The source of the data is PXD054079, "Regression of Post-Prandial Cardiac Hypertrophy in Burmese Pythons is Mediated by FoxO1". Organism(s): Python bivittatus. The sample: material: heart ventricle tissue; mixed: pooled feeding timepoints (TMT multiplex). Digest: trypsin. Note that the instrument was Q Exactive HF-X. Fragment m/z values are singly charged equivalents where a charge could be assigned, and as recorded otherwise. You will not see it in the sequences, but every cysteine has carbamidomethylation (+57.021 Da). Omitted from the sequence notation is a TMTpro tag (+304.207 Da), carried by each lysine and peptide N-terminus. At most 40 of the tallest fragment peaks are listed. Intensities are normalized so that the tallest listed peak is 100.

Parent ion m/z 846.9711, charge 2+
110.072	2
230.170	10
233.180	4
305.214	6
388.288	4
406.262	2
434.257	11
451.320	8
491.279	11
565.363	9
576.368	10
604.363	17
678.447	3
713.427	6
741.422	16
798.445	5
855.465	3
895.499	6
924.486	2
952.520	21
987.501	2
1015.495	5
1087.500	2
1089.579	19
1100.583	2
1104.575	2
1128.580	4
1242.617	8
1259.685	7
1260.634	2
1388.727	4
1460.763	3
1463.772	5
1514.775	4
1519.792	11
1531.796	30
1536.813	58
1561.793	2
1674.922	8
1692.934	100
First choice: EGIHGGCINK - 99%
PTMs: only the fixed ones | Formula: C60[13C]14H123N17[15N]4O21S | Theoretical neutral mass: 1691.9274 Da | Precursor error: +0.1 ppm | Explained intensity: 65% | Backbone bonds with an ion: 9 of 9 | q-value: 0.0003 | Precursor neutral mass: 1691.928 Da
Ion assignments:
* 1692.93 = precursor
* 952.52 = y6
* 1089.58 = y7
* 604.36 = b3
* 741.42 = b4
* 491.28 = b2
* 434.26 = b1
* 576.37 = a3
* 565.36 = y2
* 451.32 = y1
* 1242.62 = b9
* 1259.69 = y9
* 895.50 = y5
* 305.21 = intact tag
* 713.43 = a4
* 1015.50 = b7
* 798.45 = b5
* 1128.58 = b8
* 678.45 = y3
* 855.47 = b6
* 1100.58 = a8
* 406.26 = a1
* 110.07 = imm(H)
* 987.50 = a7